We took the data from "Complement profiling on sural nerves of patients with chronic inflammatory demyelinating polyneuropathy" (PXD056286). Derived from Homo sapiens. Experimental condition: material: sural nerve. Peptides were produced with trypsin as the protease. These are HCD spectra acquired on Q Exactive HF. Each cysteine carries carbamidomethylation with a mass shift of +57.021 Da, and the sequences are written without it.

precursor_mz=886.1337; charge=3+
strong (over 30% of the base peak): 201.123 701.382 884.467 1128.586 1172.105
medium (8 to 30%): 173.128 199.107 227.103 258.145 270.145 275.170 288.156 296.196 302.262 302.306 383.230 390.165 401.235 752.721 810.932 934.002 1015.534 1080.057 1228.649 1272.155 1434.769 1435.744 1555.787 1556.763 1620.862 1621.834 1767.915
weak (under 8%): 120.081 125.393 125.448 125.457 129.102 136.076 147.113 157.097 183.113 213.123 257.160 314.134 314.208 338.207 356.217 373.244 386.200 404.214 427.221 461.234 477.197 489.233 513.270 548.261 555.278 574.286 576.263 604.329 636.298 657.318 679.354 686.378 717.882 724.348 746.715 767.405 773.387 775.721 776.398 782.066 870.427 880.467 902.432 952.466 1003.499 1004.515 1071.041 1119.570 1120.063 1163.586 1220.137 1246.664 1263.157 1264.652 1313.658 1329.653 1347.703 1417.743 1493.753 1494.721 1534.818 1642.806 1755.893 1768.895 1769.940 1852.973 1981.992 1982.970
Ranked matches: {"ISLSPEYVFSVSTFRELPSLEQK": "very strong, 99%"}
PTMs: none | Elemental formula: C122H190N28O38 | Theoretical neutral mass: 2655.3796 Da | Backbone bonds with an ion: 16 of 22 | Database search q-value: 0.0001 | Measured neutral mass: 2655.379 Da | Order taken from the database: S10-V11, S12-T13, F14-L17, S19-L20
Peak identities: 1128.586 [y19++]; 201.123 [b2+]; 1172.105 [y20++]; 701.382 [y6+]; 884.467 [y15++]; 1015.534 [y17++]; 934.002 [y16++]; 296.196 [b3-H2O+]; 173.128 [a2+]; 390.165 [int PEY]; 227.103 [int PE]; 1272.155 [y22++]; 288.156 [int SLS]; 1434.769 [y12+]; 401.235 [b4+]; 1080.057 [y18++]; 1620.862 [y14+]; 1228.649 [y21++]; 270.145 [int SLS-H2O]; 258.145 [y2-NH3+]; 810.932 [y14++]; 275.170 [y2+]; 1767.915 [y15+]; 383.230 [b4-H2O+]; 199.107 [int PE-CO]; 489.233 [int PEYV]; 1120.063 [y19-NH3++]; 183.113 [b2-H2O+]; 120.081 [F immonium]; 717.882 [y12++]; 373.244 [a4+]; 555.278 [int PSLEQ]; 314.208 [b3+]; 386.200 [y3-H2O+]; 314.134 [int SPE]; 1163.586 [y20-NH3++]; 1071.041 [y18-H2O++]; 477.197 [int SPEY]; 1246.664 [y10+]; 636.298 [int PEYVF]; 147.113 [y1+]; 136.076 [Y immonium]; 1119.570 [y19-H2O++]; 404.214 [y3+]; 129.102 [y1-H2O+]; 257.160 [y2-H2O+]; 604.329 [y5+]; 1417.743 [y12-NH3+]; 427.221 [int LSPE]; 1220.137 [y21-NH3++]; 880.467 [parent-NH3+++]; 1263.157 [y22-H2O++]